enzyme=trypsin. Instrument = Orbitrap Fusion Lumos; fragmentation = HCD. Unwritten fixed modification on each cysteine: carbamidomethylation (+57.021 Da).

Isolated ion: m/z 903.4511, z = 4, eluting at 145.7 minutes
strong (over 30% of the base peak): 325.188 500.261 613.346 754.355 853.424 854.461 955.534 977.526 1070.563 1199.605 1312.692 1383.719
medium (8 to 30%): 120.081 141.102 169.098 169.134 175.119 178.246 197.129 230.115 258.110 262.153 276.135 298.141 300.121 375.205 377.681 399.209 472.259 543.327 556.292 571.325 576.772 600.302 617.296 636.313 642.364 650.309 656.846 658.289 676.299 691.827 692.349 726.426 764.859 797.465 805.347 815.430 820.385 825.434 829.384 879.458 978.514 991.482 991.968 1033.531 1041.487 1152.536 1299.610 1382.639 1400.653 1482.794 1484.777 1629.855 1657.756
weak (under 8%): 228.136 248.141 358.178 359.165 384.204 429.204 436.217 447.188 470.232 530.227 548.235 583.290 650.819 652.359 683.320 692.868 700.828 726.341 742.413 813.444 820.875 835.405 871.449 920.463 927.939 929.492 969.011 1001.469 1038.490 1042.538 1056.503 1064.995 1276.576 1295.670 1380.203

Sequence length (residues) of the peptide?
The peptide has 33 residues.

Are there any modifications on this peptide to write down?
No, nothing to report.

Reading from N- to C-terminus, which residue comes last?
R = arginine.

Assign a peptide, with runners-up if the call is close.
PAETAFHVPSDFTQEPVQFVALEDTGAILTHSR (confidence 0.99)

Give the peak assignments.
b8 (853.424) | y13 (1383.719) | y11 (1199.605) | y10 (1070.563) | b7 (754.355) | y12 (1312.692) | y9 (955.534) | y18^2+ (977.526) | int PVQ (325.188) | y4 (500.261) | y5 (613.346) | b15^2+ (829.384) | y14 (1482.794) | b15 (1657.756) | b7^2+ (377.681) | y15 (1629.855) | int PVQF (472.259) | b11 (1152.536) | y6 (726.426) | y7 (797.465) | b11^2+ (576.772) | int PVQFV (571.325) | int TQ (230.115) | y3 (399.209) | b3 (298.141) | b2 (169.098) | Imm-F (120.081) | b6 (617.296) | b12 (1299.610) | int PVQFVA (642.364) | int VP-28 (169.134) | y2 (262.153) | y15^2+ (815.430) | b14^2+ (764.859) | int VQF (375.205) | b13-18 (1382.639) | b13-18^2+ (691.827) | int QF (276.135) | y16^2+ (879.458) | a8 (825.434) | b18^2+ (991.482) | a2 (141.102) | b15-18^2+ (820.385) | y11^2+ (600.302) | int VP (197.129) | int PSD (300.121) | b13 (1400.653) | y1 (175.119) | int PSDFTQ (676.299) | int QE (258.110) | b12^2+ (650.309) | y12^2+ (656.846) | y19-17^2+ (1033.531) | b5 (470.232) | y18-17^2+ (969.011) | b13^2+ (700.828) | y12-17 (1295.670) | b8-18 (835.405) | b15-17^2+ (820.875) | int QF-28 (248.141) | int VQ (228.136) | b19^2+ (1064.995) | int PSDF (447.188) | int PSDFT (548.235) | b19-17^2+ (1056.503) | int FHV (384.204)

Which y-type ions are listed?
y1, y2, y3, y4, y5, y6, y7, y9, y10, y11, y12, y13, y14, y15, y16 and y18.